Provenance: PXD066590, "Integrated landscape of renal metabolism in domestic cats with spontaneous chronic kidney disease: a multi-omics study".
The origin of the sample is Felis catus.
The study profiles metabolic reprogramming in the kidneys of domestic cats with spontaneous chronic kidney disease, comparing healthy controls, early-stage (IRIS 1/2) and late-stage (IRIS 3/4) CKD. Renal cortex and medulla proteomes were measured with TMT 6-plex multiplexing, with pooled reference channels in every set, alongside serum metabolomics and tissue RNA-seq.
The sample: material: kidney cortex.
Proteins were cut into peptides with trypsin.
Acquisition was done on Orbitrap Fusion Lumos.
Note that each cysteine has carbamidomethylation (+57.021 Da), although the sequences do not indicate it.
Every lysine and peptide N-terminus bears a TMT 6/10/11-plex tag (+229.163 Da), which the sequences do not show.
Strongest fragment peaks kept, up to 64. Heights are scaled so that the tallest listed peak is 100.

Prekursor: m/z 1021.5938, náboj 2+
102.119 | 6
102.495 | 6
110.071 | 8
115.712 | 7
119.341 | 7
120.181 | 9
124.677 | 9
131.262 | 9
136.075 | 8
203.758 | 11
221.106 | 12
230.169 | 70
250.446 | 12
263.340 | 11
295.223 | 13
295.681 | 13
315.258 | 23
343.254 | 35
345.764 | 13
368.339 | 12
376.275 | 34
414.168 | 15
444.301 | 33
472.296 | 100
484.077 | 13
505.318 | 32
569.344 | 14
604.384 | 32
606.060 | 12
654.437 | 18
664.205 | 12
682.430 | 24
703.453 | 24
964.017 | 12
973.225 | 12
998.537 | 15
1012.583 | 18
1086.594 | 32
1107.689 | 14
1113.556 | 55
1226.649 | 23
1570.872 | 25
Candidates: {"LEPISNDDLLVVEK": "secure"}
Modified residues: only the fixed ones
Formula: C86[13C]8H158N18[15N]2O29
Theoretical neutral mass: 2041.1713 Da
Mass error: +0.9 ppm
Intensity explained: 67%
Bond coverage: 11 of 13
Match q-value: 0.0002
Measured neutral mass: 2041.173 Da
Labelled peaks:
102.119 | 6 (none)
102.495 | 6 (none)
110.071 | 8 (none)
115.712 | 7 (none)
119.341 | 7 (none)
120.181 | 9 (none)
124.677 | 9 (none)
131.262 | 9 (none)
136.075 | 8 (none)
203.758 | 11 (none)
221.106 | 12 (none)
230.169 | 70 (intact tag)
250.446 | 12 (none)
263.340 | 11 (none)
295.223 | 13 (none)
295.681 | 13 (none)
315.258 | 23 (a1)
343.254 | 35 (b1)
345.764 | 13 (none)
368.339 | 12 (none)
376.275 | 34 (y1)
414.168 | 15 (none)
444.301 | 33 (a2)
472.296 | 100 (b2)
484.077 | 13 (none)
505.318 | 32 (y2)
569.344 | 14 (b3)
604.384 | 32 (y3)
606.060 | 12 (none)
654.437 | 18 (a4)
664.205 | 12 (none)
682.430 | 24 (b4)
703.453 | 24 (y4)
964.017 | 12 (none)
973.225 | 12 (none)
998.537 | 15 (b7)
1012.583 | 18 (precursor-H2O++)
1086.594 | 32 (none)
1107.689 | 14 (none)
1113.556 | 55 (b8)
1226.649 | 23 (b9)
1570.872 | 25 (y12)